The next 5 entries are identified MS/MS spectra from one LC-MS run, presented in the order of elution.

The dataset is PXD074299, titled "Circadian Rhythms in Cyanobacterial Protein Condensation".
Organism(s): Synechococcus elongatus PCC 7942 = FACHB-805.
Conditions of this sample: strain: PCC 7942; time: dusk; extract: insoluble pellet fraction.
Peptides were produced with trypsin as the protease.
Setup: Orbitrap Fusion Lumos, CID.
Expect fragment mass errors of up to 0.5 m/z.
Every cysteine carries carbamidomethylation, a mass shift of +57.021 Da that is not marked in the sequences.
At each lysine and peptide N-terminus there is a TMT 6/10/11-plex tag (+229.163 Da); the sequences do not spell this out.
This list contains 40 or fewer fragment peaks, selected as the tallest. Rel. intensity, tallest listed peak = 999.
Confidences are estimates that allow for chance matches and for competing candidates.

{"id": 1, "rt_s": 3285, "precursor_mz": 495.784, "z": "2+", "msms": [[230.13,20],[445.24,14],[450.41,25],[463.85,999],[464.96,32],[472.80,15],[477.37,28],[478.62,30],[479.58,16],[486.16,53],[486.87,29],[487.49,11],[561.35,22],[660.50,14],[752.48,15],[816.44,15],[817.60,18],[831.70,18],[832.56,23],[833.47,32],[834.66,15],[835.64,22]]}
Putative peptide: M[Oxidation]TLAPGR
Probability: 90%
Runners-up: n/a
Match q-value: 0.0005
Order not shown by the fragments: M1-G6
Peak labels: b6 at 816.44 | a2 at 450.41 | precursor-H2O++ at 486.87

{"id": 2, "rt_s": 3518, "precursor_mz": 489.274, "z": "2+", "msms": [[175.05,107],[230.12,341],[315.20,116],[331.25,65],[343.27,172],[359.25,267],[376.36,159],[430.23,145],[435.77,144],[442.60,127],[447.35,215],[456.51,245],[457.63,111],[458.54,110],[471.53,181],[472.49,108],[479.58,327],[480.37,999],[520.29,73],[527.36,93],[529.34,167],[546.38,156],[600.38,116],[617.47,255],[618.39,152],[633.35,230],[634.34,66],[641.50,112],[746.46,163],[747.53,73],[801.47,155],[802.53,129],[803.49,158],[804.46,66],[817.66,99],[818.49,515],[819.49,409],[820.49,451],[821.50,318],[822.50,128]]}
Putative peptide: AM[Oxidation]IGQGR
Probability: 95%
Runners-up: n/a
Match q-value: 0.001
Order not shown by the fragments: A1-Q5
Peak labels: y1 at 175.05 | b5 at 746.46 | b6 at 803.49 | y3-NH3 at 343.27 | b2-H2O at 430.23 | b4-H2O at 600.38 | precursor-H2O++ at 480.37 | b5 M+1 at 747.53 | b6 M+1 at 804.46

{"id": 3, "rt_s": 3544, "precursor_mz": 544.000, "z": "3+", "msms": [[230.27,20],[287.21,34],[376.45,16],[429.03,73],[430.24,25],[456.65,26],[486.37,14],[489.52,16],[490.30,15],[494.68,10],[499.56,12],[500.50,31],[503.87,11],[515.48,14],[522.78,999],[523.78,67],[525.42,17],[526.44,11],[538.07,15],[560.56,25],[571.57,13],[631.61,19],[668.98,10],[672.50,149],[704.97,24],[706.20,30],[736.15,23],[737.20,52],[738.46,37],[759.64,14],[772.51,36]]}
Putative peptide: LRPQM[Oxidation]GAAALK
Probability: 90%
Runners-up: n/a
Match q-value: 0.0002
Order not shown by the fragments: L1-M5, G6-A7, A9-K11
Peak labels: y3 at 560.56 | y6 at 759.64 | b7++ at 500.50

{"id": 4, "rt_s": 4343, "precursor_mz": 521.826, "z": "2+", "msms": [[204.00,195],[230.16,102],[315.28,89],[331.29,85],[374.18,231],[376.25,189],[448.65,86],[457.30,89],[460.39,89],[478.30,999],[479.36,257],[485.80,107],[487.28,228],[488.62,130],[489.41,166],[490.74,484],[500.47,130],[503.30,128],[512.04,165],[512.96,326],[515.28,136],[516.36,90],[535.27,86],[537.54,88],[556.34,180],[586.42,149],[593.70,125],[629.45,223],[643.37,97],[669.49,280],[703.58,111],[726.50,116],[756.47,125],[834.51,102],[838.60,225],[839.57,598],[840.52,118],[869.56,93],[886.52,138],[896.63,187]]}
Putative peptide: QVVLGLGQ
Probability: 99%
Runners-up: n/a
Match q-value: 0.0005
Order not shown by the fragments: Q1-V2
Peak labels: y2 at 204.00 | y4 at 374.18 | y5 at 487.28 | y6 at 586.42 | b2 at 457.30 | b3 at 556.34 | b4 at 669.49 | b5 at 726.50 | b6 at 839.57 | b7 at 896.63 | precursor-H2O++ at 512.96 | b6 M+1 at 840.52

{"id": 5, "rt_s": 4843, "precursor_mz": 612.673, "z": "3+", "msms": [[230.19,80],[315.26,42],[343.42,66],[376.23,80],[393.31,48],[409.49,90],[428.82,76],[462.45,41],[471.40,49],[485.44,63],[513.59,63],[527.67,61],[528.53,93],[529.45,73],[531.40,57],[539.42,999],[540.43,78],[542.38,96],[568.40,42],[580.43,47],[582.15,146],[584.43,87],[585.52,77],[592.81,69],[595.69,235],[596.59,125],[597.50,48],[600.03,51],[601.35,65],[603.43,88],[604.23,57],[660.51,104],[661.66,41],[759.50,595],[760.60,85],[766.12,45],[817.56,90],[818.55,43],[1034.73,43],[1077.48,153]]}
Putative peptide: LGFIVPYPQQAAM[Oxidation]R
Probability: 90%
Runners-up: n/a
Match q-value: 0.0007
Order not shown by the fragments: G2-I4, P6-Y7, P8-A11, A12-R14
Peak labels: y3 at 393.31 | y7 at 817.56 | y7++ at 409.49 | y9 at 1077.48 | y9++ at 539.42 | b1 at 343.42 | b4 at 660.51 | b5 at 759.50 | y3-NH3 at 376.23 | a1 at 315.26 | b4 M+1 at 661.66 | b5 M+1 at 760.60 | y7 M+1 at 818.55